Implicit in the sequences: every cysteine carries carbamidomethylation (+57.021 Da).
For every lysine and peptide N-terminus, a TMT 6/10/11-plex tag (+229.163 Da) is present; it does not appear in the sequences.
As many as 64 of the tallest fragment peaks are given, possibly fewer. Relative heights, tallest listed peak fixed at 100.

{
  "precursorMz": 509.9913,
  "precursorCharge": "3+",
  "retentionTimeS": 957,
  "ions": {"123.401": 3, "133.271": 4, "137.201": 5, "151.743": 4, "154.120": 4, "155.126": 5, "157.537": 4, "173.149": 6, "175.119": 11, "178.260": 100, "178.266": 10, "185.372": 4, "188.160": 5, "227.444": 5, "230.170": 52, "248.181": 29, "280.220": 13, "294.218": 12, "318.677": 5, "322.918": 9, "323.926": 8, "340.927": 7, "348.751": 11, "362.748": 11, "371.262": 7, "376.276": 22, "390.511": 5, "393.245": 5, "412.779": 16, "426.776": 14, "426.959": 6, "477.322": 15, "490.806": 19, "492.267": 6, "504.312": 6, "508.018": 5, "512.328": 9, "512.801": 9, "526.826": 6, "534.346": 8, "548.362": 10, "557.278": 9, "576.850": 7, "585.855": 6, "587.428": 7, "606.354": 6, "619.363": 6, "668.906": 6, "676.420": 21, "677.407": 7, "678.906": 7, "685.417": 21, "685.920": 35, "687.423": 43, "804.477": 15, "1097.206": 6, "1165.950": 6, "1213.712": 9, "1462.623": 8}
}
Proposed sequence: KHQQATK [99%]
Modifications: only the fixed ones
Molecular formula: C59[13C]12H121N16[15N]3O17
Calculated monoisotopic mass: 1526.9501 Da
Mass error: +1.3 ppm
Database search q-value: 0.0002
Neutral mass: 1526.952 Da
Identified fragments: 376.276 = y1; 477.322 = y2; 548.362 = y3; 676.420 = y4; 804.477 = y5; 587.428 = b1; 294.218 = b1^2+; 362.748 = b2^2+; 426.776 = b3^2+; 490.806 = b4^2+; 576.850 = b6^2+; 504.312 = p-NH3^3+; 230.170 = intact tag

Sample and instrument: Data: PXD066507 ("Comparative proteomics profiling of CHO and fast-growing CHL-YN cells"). In terms of species, the sample is from Cricetulus griseus. Conditions of this sample: tmt channels: CHO-K1-IgG cells, CHL-YN-IgG cells, lung tissue (triplicates); fraction: 12. Enzymatic digestion was performed using trypsin. Acquisition: HCD on Orbitrap Fusion Lumos.